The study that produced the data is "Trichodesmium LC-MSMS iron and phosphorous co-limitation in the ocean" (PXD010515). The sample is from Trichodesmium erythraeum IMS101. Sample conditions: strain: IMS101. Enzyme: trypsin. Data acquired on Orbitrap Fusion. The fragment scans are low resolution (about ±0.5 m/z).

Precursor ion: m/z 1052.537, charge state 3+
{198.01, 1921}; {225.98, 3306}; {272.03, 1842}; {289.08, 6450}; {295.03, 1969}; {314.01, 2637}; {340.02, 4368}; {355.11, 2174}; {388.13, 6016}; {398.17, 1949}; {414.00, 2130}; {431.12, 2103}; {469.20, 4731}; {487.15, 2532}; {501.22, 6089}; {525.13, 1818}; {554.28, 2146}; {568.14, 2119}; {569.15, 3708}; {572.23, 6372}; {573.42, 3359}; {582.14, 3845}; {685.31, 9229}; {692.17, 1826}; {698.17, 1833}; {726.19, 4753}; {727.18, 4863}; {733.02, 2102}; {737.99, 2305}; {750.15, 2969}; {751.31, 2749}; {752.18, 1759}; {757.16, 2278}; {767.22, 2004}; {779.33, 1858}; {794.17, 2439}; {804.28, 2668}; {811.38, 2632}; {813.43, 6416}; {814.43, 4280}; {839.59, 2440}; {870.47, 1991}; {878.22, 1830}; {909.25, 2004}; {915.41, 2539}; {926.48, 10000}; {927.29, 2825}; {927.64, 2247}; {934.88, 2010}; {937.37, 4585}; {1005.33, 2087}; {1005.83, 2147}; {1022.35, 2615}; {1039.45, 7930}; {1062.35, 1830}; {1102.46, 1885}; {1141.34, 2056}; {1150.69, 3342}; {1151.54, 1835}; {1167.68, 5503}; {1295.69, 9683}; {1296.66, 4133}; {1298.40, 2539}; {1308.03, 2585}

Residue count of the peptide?
27 residues.

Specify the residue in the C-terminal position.
R = arginine.

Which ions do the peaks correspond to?
y2 at 289.08; y3 at 388.13; y4 at 501.22; y5 at 572.23; y6 at 685.31; y7 at 813.43; y8 at 926.48; y9 at 1039.45; y10 at 1167.68; y11 at 1295.69; b3 at 355.11; b6 at 726.19; y2-NH3 at 272.03; y5-H2O at 554.28; y7 isotope at 814.43; y8 isotope at 927.29; y11 isotope at 1296.66

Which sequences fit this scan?
* (ac)-TNPQNEITQTYAQDDVQQILQLALVNR 0.99

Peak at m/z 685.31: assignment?
It is y6 at m/z 685.31: the last 6 residues (LALVNR), charge 1+.

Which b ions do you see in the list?
b3 and b6.